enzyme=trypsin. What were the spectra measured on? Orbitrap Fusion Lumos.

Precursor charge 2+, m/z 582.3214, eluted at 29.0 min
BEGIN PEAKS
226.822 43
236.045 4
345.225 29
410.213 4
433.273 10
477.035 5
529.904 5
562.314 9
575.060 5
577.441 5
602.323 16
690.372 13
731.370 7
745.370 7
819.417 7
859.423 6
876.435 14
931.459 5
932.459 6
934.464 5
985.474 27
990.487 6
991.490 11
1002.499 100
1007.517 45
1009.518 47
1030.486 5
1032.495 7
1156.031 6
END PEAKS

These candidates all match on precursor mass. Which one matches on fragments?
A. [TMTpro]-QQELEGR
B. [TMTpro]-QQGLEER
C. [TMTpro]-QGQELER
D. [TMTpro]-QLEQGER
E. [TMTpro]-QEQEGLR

E, that is, [TMTpro]-QEQEGLR. For the b and y ions, the match counts are 3 for A, 2 for B, 2 for C, 2 for D and 8 for E.

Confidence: 99%
Explained peaks:
345.225,y3
602.323,y5
731.370,y6
433.273,b1
562.314,b2
690.372,b3
819.417,b4
876.435,b5